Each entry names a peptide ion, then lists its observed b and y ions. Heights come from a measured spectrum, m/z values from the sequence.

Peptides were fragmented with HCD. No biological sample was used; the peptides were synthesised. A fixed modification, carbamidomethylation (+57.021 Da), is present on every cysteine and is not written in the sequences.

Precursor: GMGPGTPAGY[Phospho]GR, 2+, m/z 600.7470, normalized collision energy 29
m=1012.425;h=3.00 <y10+>
m=955.403;h=4.00 <y9+>
m=858.351;h=5.00 <y8+>
m=801.329;h=5.00 <y7+>
m=700.281;h=100.00 <y6+>
m=603.229;h=4.00 <y5+>
m=572.236;h=1.00 <y11++>
m=532.192;h=5.00 <y4+>
m=506.716;h=18.01 <y10++>
m=501.213;h=7.00 <b6+>
m=478.205;h=18.99 <y9++>
m=350.644;h=5.00 <y6++>
m=246.091;h=1.00 <b3+>
m=232.140;h=1.00 <y2+>
m=189.069;h=2.00 <b2+>
m=175.119;h=2.00 <y1+>

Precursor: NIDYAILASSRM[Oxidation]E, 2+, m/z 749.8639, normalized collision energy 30
m=1271.594;h=40.99 <y11+>
m=1204.632;h=4.00 <b11+>
m=1156.567;h=18.99 <y10+>
m=993.503;h=40.99 <y9+>
m=922.466;h=54.00 <y8+>
m=874.467;h=3.00 <b8+>
m=809.382;h=100.00 <y7+>
m=803.430;h=5.00 <b7+>
m=696.298;h=83.98 <y6+>
m=690.346;h=24.00 <b6+>
m=625.261;h=54.00 <y5+>
m=577.262;h=47.00 <b5+>
m=538.229;h=17.00 <y4+>
m=506.225;h=17.00 <b4+>
m=451.197;h=7.00 <y3+>
m=343.161;h=66.99 <b3+>
m=295.096;h=7.00 <y2+>
m=228.134;h=58.98 <b2+>
m=148.060;h=7.00 <y1+>

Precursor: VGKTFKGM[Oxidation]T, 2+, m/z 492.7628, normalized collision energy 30
m=885.450;h=27.00 <y8+>
m=865.460;h=4.00 <b8+>
m=828.428;h=10.00 <y7+>
m=718.425;h=3.00 <b7+>
m=700.333;h=93.02 <y6+>
m=661.403;h=6.00 <b6+>
m=599.286;h=35.01 <y5+>
m=533.308;h=6.00 <b5+>
m=443.229;h=100.00 <y8++>
m=433.234;h=22.00 <b8++>
m=414.718;h=54.00 <y7++>
m=386.240;h=21.00 <b4+>
m=324.122;h=6.00 <y3+>
m=300.147;h=3.00 <y5++>
m=285.192;h=15.00 <b3+>
m=267.101;h=2.00 <y2+>
m=157.097;h=10.00 <b2+>
m=120.066;h=20.00 <y1+>

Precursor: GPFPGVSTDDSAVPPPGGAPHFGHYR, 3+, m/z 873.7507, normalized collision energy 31
m=1488.750;h=2.00 <y14+>
m=1389.681;h=34.01 <y13+>
m=1292.628;h=27.00 <y12+>
m=1230.564;h=9.00 <b13+>
m=1195.576;h=41.99 <y11+>
m=1159.551;h=7.00 <y23++>
m=1131.495;h=10.00 <b12+>
m=1098.523;h=6.00 <y10+>
m=1060.458;h=2.00 <b11+>
m=1041.501;h=3.00 <y9+>
m=973.426;h=2.00 <b10+>
m=913.443;h=15.00 <y7+>
m=816.390;h=2.00 <y6+>
m=695.344;h=87.99 <y13++>
m=679.331;h=5.00 <y5+>
m=646.818;h=100.00 <y12++>
m=598.291;h=42.99 <y11++>
m=555.293;h=7.00 <b6+>
m=549.765;h=3.00 <y10++>
m=532.263;h=2.00 <y4+>
m=457.225;h=7.00 <y7++>
m=456.224;h=4.00 <b5+>
m=408.699;h=2.00 <y6++>
m=338.182;h=2.00 <y2+>
m=302.150;h=5.00 <b3+>
m=175.119;h=5.00 <y1+>
m=155.081;h=17.00 <b2+>

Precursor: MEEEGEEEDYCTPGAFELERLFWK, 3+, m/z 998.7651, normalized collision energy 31
m=1753.873;h=5.00 <y14+>
m=1593.842;h=11.00 <y13+>
m=1492.795;h=68.02 <y12+>
m=1395.742;h=9.00 <y11+>
m=1338.720;h=5.00 <y10+>
m=1267.683;h=18.99 <y9+>
m=1145.528;h=5.00 <y18++>
m=1120.615;h=11.00 <y8+>
m=1081.007;h=5.00 <y17++>
m=1078.352;h=3.00 <b9+>
m=1016.485;h=7.00 <y16++>
m=991.572;h=14.00 <y7+>
m=963.325;h=3.00 <b8+>
m=958.972;h=15.00 <y15++>
m=877.440;h=9.00 <y14++>
m=834.282;h=3.00 <b7+>
m=797.425;h=12.00 <y13++>
m=749.446;h=13.00 <y5+>
m=746.901;h=41.99 <y12++>
m=705.240;h=6.00 <b6+>
m=698.375;h=4.00 <y11++>
m=669.864;h=2.00 <y10++>
m=634.345;h=4.00 <y9++>
m=593.345;h=4.00 <y4+>
m=576.197;h=4.00 <b5+>
m=519.176;h=14.00 <b4+>
m=480.261;h=13.00 <y3+>
m=390.133;h=41.99 <b3+>
m=333.192;h=37.01 <y2+>
m=261.090;h=100.00 <b2+>
m=147.113;h=14.00 <y1+>